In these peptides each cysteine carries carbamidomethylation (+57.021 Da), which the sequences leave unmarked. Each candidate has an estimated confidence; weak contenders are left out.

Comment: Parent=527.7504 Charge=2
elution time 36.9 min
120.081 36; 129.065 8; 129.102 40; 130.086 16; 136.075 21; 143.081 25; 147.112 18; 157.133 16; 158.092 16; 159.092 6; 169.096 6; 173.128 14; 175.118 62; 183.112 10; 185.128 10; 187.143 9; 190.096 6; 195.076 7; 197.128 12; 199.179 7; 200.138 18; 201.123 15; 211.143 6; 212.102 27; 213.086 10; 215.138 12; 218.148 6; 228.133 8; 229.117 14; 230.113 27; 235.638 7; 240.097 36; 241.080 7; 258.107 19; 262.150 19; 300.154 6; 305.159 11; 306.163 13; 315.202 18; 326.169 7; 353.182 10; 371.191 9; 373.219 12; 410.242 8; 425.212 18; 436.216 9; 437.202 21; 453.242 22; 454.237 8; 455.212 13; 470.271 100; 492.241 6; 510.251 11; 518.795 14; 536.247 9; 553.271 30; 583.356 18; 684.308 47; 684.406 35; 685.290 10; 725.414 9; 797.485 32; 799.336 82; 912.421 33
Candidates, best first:
1. AALDMQSYR: 0.99
Formula: C44H71N13O15S | Theoretical neutral mass: 1053.4913 Da | Precursor error: -4.8 ppm | Explained intensity: 31% | Bonds covered: 6 of 8 | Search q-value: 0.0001 | From protein: Protein Smaug homolog 2 (Samd4b, Q80XS6) | Protein positions: 531-539 | Protein's organism: Mus musculus | Neutral mass: 1053.486 Da
Assigned peaks:
120.081 36 ?; 129.065 8 ?; 129.102 40 ?; 130.086 16 ?; 136.075 21 imm(Y); 143.081 25 b2; 147.112 18 ?; 157.133 16 ?; 158.092 16 y1-NH3; 159.092 6 ?; 169.096 6 ?; 173.128 14 ?; 175.118 62 y1; 183.112 10 ?; 185.128 10 ?; 187.143 9 ?; 190.096 6 ?; 195.076 7 ?; 197.128 12 ?; 199.179 7 ?; 200.138 18 ?; 201.123 15 ?; 211.143 6 ?; 212.102 27 ?; 213.086 10 ?; 215.138 12 ?; 218.148 6 ?; 228.133 8 ?; 229.117 14 ?; 230.113 27 ?; 235.638 7 ?; 240.097 36 ?; 241.080 7 ?; 258.107 19 ?; 262.150 19 ?; 300.154 6 int. ALD; 305.159 11 ?; 306.163 13 ?; 315.202 18 ?; 326.169 7 ?; 353.182 10 b4-H2O; 371.191 9 b4; 373.219 12 ?; 410.242 8 ?; 425.212 18 y3; 436.216 9 ?; 437.202 21 ?; 453.242 22 ?; 454.237 8 ?; 455.212 13 ?; 470.271 100 ?; 492.241 6 ?; 510.251 11 ?; 518.795 14 ?; 536.247 9 y4-NH3; 553.271 30 y4; 583.356 18 ?; 684.308 47 y5; 684.406 35 ?; 685.290 10 ?; 725.414 9 ?; 797.485 32 ?; 799.336 82 y6; 912.421 33 y7

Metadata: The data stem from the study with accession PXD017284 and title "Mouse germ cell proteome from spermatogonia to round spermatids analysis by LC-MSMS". Origin (species): Mus musculus. The sample: material: male germ cells; fraction: fraction 2. Protease used: trypsin. Fragmentation was carried out by HCD, with Q Exactive HF as the instrument.